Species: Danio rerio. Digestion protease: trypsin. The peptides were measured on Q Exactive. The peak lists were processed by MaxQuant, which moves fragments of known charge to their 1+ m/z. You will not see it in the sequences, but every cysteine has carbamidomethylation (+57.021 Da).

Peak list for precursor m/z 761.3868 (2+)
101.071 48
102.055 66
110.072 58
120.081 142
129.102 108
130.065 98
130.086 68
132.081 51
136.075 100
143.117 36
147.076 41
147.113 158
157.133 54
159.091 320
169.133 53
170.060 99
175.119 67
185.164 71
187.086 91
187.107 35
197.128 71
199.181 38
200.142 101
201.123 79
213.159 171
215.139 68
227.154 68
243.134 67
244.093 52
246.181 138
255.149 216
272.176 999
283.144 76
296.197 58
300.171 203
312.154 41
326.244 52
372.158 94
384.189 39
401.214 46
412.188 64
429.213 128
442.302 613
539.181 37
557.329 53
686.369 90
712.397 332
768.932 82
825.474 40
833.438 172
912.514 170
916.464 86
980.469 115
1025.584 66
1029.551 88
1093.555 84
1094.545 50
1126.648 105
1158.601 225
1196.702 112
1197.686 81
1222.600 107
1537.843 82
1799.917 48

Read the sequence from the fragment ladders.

The uncharged mass of the precursor at m/z 761.3868 (2+) is 1520.759 Da.

y series, read from the C-terminus, starting from water plus a proton (19.018):
y1 147.113: +128.095 = K
y2 246.181: +99.068 = V
y4 442.302: +196.121 = possibly P + V
y5 557.329: +115.027 = D
y6 686.369: +129.040 = E
y7 833.438: +147.069 = F
y8 980.469: +147.031 = M(+15.99)
y9 1093.555: +113.086 = L/I
y10 1222.600: +129.045 = E
MH+ - last y ion: 299.17 = possibly L/I + W

In the b series, reading runs from the N-terminus and begins at a proton (1.007):
b2 300.171: +299.164 = possibly L/I + W
b3 429.213: +129.042 = E

From these steps alone: <299.164>ELM[+15.9949]FED<196.121>VK. Each L may be isoleucine.

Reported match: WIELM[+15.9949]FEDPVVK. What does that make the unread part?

WI accounts for the 299.164 gap (calc. 299.163).
PV accounts for the 196.121 gap (calc. 196.121).
Calculated mass 1520.759 Da; observed 1520.759 Da.

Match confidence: firm, 99%
Annotation: y1 +K (147.113), y2 +V (246.181), y4 +PV (442.302), y5 +D (557.329), y6 +E (686.369), y7 +F (833.438), y8 +M[+15.9949] (980.469), y9 +L (1093.555), y10 +E (1222.600), b2 +WI (300.171), b3 +E (429.213), y1-H2O (129.102), y1-NH3 (130.086), y10-CH4SO (1158.601), a2 (272.176), a3 (401.214), internal PV-CO (169.133), internal PV (197.128), internal IE-CO (215.139), internal IE (243.134), internal PVV (296.197), internal DPV (312.154), internal M[+15.9949]FED (539.181), E immonium (102.055), F immonium (120.081), W immonium (159.091)